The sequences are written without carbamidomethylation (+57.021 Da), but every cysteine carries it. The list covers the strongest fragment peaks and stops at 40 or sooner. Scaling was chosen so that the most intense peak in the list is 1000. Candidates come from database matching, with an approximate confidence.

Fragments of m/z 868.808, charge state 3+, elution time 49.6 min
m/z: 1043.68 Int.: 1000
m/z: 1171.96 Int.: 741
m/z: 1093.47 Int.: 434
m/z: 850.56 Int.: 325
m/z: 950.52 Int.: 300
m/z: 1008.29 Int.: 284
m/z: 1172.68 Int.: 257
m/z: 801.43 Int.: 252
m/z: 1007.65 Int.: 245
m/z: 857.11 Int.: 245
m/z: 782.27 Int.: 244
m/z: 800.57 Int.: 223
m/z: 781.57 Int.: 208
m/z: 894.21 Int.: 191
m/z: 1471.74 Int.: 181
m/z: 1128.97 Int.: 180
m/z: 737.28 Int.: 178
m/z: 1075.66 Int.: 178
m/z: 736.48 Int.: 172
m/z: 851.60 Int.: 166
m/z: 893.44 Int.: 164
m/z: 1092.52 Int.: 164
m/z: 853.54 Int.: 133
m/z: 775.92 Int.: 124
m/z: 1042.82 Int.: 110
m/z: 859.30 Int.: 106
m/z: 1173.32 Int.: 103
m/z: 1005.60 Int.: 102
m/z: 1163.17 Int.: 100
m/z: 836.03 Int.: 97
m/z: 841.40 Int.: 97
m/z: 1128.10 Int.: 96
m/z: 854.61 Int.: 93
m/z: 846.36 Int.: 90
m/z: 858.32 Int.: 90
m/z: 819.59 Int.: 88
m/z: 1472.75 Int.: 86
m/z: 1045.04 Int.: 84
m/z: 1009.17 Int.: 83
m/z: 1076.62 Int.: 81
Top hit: VYSAVADLWKPWLGEEAISTLKK (99%)
Calculated monoisotopic mass: 2603.3999 Da
Share of listed intensity explained: 42%
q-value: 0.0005
Protein match: Cyclic GMP-AMP phosphodiesterase SMPDL3A (Smpdl3a, P70158)
Protein positions: 164-186
Precursor neutral mass: 2603.402 Da
Order taken from the database: V5-A6, P11-L13, G14-K23
Ion assignments: 1075.66 y10; 1471.74 y13; 736.48 y13 2+; 800.57 y14 2+; 893.44 y15 2+; 950.52 y16 2+; 1007.65 y17 2+; 1092.52 y19 2+; 1128.10 y20 2+; 1171.96 y21 2+; 781.57 y21 3+; 836.03 y22 3+; 819.59 b8; 1005.60 b9; 801.43 b8-H2O; 1076.62 y10 M+1; 1472.75 y13 M+1

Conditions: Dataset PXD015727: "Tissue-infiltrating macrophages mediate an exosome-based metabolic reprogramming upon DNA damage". Biological source: Mus musculus. The sample: run type: fraction series; material: bone marrow-derived macrophage conditioned medium; medium: serum-free medium; time: 24 hours culture; extract: SDS-PAGE gel slices, in-gel trypsin digest. Proteins were subjected to digestion with trypsin. Acquisition instrument: LTQ Orbitrap. The fragment scans are low resolution (about ±0.5 m/z).